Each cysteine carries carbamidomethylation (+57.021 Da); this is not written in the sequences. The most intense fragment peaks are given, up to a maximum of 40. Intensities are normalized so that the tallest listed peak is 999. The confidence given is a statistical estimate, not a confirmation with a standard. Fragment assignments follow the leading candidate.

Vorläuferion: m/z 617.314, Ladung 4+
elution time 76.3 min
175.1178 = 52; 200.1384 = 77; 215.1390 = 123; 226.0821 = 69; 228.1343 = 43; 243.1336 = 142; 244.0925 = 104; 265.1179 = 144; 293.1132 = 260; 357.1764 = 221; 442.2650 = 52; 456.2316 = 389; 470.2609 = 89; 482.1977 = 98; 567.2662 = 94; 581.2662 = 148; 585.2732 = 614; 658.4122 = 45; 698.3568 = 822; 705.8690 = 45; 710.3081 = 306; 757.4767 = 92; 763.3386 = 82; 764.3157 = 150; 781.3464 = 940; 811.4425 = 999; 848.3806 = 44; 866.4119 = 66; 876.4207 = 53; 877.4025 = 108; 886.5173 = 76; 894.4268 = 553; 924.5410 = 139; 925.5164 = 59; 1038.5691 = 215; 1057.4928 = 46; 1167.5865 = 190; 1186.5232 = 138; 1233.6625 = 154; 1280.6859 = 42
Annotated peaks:
y1 175.1178
NI-CO internal 200.1384
EL-CO internal 215.1390
EN-H2O internal 226.0821
NI internal 228.1343
EL internal 243.1336
EN internal 244.0925
YE-CO internal 265.1179
YE internal 293.1132
LEN internal 357.1764
y4 456.2316
LENI internal 470.2609
b4 482.1977
y5-H2O 567.2662
b5 581.2662
y5 585.2732
y6 698.3568
b6 710.3081
b7-H2O 763.3386
b7-NH3 764.3157
b7 781.3464
y7 811.4425
b8-H2O 876.4207
b8-NH3 877.4025
b8 894.4268
y9 1038.5691
b9 1057.4928
y20-H2O++ 1167.5865
b10 1186.5232
y11 1280.6859
Sequence: NTEHVEAIYELENILIEGHSR, probability 99%
Chemical formula: C107H168N30O37; Calculated monoisotopic mass: 2465.2187 Da; Intensity explained: 90%; Cleavages seen: 13 of 20; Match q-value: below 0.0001; Protein match: UDP-glucose:glycoprotein glucosyltransferase (SMACR_03536, A0A8S9A3Y6); Protein positions: 1027-1047; Protein's organism: Sordaria macrospora

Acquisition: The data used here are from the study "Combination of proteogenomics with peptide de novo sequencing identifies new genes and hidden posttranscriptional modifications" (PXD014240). This one is from Sordaria macrospora. Sample details: strain: R19027 (wild type); genotype: wild type; genome: PRJNA391581; material: mycelium; time: 7 days; medium: BMM liquid medium; method: trypsin digestion, pH 8. Proteins were cut into peptides with trypsin.